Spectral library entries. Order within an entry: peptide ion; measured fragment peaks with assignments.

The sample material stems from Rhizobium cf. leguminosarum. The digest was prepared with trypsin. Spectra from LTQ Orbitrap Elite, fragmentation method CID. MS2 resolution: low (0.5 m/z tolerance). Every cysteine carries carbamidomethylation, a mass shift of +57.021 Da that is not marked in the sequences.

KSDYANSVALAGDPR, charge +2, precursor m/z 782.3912
253.9	2	?
255.0	1	?
272.0	46	y2+
273.0	4	?
515.1	1	?
628.3	1	y6+
662.3	1	?
699.3	4	y7+
764.4	2	?
764.9	1	?
765.2	2	?
773.5	1	?
773.9	1	?
798.4	2	?
865.4	2	b8+
885.5	1	?
936.4	2	?
999.5	3	y10+
1049.6	5	b10+
1050.5	2	b10+ iso1
1070.6	2	y11+
1120.6	4	b11+
1121.5	2	b11+ iso1
1177.6	1	b12+
1233.7	3	y12+
1234.7	2	y12+ iso1
1274.6	3	b13-H2O+
1275.6	4	b13-NH3+
1276.5	1	b13-NH3+ iso1
1292.7	100	b13+
1293.6	58	b13+ iso1
1294.8	2	?
1348.7	2	?
1435.7	2	y14+
1436.7	1	y14+ iso1
Assignment confidence: 99%

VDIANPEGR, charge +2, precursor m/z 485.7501
156.8	8	?
184.8	15	?
214.8	10	b2+
215.8	8	?
229.8	13	?
272.0	7	?
286.1	6	?
328.0	19	b3+
343.0	9	y3-H2O+
378.5	27	y7++
379.0	11	?
382.0	12	?
384.5	8	?
393.5	19	?
394.0	10	?
399.0	19	b4+
400.0	20	?
442.2	6	?
453.5	7	?
458.0	77	y4+
459.0	12	y4+ iso1
468.2	13	?
476.7	100	prec-H2O++
477.1	63	?
496.0	8	b5-NH3+
513.1	24	b5+
571.2	70	?
572.2	47	y5+
573.1	11	y5+ iso1
630.2	9	?
643.2	47	y6+
644.2	14	y6+ iso1
660.2	25	?
661.2	7	?
685.2	9	?
756.2	23	y7+
757.3	7	y7+ iso1
758.3	8	?
786.3	31	?
787.2	8	?
Assignment confidence: 99%

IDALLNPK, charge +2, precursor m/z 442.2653
172.9	7	?
182.8	13	?
200.9	19	a2+
228.9	51	b2+
230.0	6	?
243.9	10	y2+
300.0	26	b3+
301.0	6	?
358.0	21	y3+
367.2	14	?
385.2	9	?
395.0	10	b4-H2O+
407.0	6	?
413.1	19	b4+
424.0	7	?
425.1	8	?
430.1	7	?
433.1	19	prec-H2O++
433.6	19	?
471.2	68	y4+
472.2	17	y4+ iso1
477.2	12	?
512.7	17	?
526.2	13	b5+
541.1	8	?
562.3	12	?
563.7	9	?
584.3	22	y5+
585.3	6	y5+ iso1
588.2	10	?
589.2	6	?
607.2	10	?
636.2	6	?
640.4	7	b6+
655.4	100	y6+
656.3	39	y6+ iso1
684.2	21	?
750.3	7	?
770.4	31	y7+
771.4	11	y7+ iso1
Assignment confidence: 99%

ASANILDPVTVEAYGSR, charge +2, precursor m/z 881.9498
412.0	8	?
438.9	5	b5-H2O+
440.0	17	b5-NH3+
457.0	17	b5+
482.0	7	y4+
552.2	7	b6-H2O+
553.1	26	y5+ or b6-NH3+
554.1	7	?
570.1	10	b6+
571.1	6	?
640.1	5	?
650.1	6	?
667.2	8	b7-H2O+
668.0	12	b7-NH3+
682.2	21	y6+
683.0	7	y6+ iso1
685.2	30	b7+
686.1	8	b7+ iso1
775.7	23	?
781.2	7	y7+
782.1	7	b8+
839.1	6	?
855.7	5	?
864.3	12	b9-NH3+
865.2	5	?
1063.3	5	b11-H2O+
1078.4	100	y10+
1079.4	59	y10+ iso1
1080.4	22	?
1081.4	10	b11+
1106.4	8	?
1193.4	79	y11+
1194.4	53	y11+ iso1
1195.4	11	?
1211.4	5	?
1306.5	55	y12+
1307.5	46	y12+ iso1
1308.4	14	?
1445.4	7	?
1446.6	5	?
Assignment confidence: 99%